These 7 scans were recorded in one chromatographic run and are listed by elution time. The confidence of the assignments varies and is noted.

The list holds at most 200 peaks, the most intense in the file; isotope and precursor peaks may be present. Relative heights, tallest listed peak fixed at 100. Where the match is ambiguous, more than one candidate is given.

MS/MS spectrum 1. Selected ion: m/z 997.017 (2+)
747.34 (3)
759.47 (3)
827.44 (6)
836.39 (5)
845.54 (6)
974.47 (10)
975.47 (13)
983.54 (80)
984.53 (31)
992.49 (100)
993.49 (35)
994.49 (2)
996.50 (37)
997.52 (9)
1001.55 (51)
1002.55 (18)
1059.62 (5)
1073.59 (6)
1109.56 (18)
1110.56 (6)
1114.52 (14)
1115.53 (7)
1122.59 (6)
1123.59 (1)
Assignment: unknown
Observed mass: 1992.019 Da

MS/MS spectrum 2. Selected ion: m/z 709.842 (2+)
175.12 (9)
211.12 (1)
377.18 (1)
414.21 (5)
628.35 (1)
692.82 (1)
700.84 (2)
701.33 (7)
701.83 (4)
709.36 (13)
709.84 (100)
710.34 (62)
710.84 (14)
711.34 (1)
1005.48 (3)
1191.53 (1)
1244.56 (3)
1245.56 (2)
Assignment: ARADKNWAESDR
Certainty: fairly confident
Protein: Cysteine--tRNA ligase (cysS, Q88IU4)
Observed mass: 1417.669 Da
Ions assigned: 175.12 is y1+; 211.12 is b2-NH3+; 377.18 is y3+; 414.21 is b4+; 701.33 is parent-NH3++; 701.83 is parent-NH3++ isotope; 709.84 is parent++; 710.34 is parent++ isotope; 710.84 is parent++ 2nd isotope; 711.34 is parent++ 3rd isotope; 1005.48 is y8+; 1191.53 is y10+; 1244.56 is b11+; 1245.56 is b11+ isotope

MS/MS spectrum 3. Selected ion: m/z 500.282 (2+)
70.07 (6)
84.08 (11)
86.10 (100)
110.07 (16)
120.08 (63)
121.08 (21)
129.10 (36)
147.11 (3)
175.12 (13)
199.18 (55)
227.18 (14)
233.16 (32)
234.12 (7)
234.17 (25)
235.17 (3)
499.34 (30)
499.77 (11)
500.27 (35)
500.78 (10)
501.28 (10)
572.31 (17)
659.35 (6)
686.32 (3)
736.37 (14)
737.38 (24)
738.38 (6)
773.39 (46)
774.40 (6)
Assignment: IINSPTAQR
Certainty: fairly confident
Protein: DUF1654 domain-containing protein (PP_2452, Q88K40)
Observed mass: 998.549 Da
Ions assigned: 70.07 is P immonium; 86.10 is L/I immonium; 175.12 is y1+; 199.18 is a2+; 227.18 is b2+; 572.31 is y5+; 659.35 is y6+; 773.39 is y7+; 774.40 is y7+ isotope

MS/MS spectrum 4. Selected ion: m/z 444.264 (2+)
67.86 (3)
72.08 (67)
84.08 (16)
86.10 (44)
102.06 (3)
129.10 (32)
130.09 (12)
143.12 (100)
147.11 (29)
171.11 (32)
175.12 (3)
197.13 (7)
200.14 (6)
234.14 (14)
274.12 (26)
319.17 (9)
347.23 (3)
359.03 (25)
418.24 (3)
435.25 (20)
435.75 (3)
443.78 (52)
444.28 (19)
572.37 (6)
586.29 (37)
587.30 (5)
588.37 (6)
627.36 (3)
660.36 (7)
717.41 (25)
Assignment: AVEGAIISK
Certainty: tentative
Not ruled out: AVEGALISK, tentative
Observed mass: 886.513 Da
Ions assigned (first sequence): 72.08 is V immonium; 84.08 is K-NH3 immonium; 86.10 is L/I immonium; 102.06 is E immonium; 129.10 is y1-H2O+; 130.09 is y1-NH3+; 143.12 is a2+; 147.11 is y1+; 171.11 is b2+; 234.14 is y2+; 347.23 is y3+; 588.37 is y6+; 717.41 is y7+

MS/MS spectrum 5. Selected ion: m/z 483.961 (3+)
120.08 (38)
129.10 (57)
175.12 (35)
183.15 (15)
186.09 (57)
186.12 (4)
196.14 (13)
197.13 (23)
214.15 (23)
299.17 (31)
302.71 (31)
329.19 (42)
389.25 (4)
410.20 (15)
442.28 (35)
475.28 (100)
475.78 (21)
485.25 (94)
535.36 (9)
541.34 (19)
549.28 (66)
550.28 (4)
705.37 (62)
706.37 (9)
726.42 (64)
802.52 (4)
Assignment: LPKPVPLGVC(cam)TLR
Certainty: fairly confident
Protein: Exonuclease (PP_0353, Q88QY1)
Observed mass: 1448.861 Da
Ions assigned: 175.12 is y1+; 183.15 is a2+; 186.12 is y3-H2O++; 389.25 is y3+; 535.36 is b5+; 549.28 is y4+; 550.28 is y4+ isotope; 705.37 is y6+; 706.37 is y6+ isotope; 802.52 is b8+

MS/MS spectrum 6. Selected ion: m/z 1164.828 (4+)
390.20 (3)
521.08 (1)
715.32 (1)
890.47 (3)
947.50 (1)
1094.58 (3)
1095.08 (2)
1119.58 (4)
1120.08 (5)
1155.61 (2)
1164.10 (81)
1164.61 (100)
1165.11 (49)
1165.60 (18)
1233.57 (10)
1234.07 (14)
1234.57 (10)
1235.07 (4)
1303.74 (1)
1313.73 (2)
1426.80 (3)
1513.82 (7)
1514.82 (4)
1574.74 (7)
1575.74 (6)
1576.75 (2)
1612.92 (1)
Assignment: none found
Observed mass: 4655.283 Da

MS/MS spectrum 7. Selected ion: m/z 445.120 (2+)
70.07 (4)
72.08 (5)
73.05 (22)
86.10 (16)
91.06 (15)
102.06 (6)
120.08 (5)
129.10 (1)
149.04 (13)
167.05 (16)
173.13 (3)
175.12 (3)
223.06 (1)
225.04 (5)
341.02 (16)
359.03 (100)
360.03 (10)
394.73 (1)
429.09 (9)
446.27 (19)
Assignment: no reliable match
Observed mass: 888.225 Da

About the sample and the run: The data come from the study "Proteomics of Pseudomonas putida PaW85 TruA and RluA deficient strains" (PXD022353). The material is from Pseudomonas putida KT2440. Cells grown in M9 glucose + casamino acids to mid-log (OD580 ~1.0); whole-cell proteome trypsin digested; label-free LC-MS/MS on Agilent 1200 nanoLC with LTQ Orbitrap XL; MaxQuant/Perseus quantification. Enzymatic digestion was performed using trypsin. For these measurements the instrument was LTQ Orbitrap XL.